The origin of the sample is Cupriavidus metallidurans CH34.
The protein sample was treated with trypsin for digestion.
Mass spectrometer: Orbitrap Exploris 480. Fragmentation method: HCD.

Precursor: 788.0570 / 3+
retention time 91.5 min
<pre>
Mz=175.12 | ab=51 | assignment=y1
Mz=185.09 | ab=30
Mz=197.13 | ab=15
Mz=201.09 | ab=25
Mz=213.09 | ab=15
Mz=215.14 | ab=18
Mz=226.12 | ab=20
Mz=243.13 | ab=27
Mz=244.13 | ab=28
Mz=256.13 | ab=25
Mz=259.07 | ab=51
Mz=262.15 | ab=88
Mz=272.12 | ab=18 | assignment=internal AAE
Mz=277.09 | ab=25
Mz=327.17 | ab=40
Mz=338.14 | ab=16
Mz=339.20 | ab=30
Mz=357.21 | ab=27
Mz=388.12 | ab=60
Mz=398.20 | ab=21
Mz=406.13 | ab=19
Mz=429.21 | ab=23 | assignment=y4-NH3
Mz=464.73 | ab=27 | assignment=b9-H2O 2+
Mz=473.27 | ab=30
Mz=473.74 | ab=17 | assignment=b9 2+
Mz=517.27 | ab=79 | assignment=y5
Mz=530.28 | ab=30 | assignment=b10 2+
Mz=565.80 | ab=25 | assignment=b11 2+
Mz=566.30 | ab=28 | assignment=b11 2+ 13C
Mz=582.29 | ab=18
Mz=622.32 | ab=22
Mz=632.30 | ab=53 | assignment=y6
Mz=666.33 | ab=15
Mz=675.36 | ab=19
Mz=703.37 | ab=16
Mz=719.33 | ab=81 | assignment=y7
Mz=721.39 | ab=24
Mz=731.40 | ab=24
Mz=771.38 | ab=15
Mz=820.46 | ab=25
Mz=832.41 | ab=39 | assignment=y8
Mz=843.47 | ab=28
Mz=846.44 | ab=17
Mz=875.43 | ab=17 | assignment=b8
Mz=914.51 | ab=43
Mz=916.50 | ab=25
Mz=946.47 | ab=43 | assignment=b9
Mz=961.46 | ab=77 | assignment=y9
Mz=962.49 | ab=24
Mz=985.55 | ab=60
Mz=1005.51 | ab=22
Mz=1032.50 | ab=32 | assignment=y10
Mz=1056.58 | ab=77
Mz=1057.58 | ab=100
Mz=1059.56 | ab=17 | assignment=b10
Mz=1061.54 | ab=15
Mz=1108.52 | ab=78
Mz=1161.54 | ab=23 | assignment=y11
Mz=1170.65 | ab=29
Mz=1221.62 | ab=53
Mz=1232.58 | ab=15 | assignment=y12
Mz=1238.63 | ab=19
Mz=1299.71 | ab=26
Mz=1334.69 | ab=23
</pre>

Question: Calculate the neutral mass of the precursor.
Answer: 2361.149 Da, i.e. (m/z − 1.00728) × 3.

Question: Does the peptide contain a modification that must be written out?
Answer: Yes, as follows: oxidation on M1 and deamidation on N18.

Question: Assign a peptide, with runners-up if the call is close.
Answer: M[+15.9949]NKGELVSAIAAEAELSN[+0.9840]AAAER - 99%

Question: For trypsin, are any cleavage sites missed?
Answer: Missed cleavages: 1; C-terminal to K3.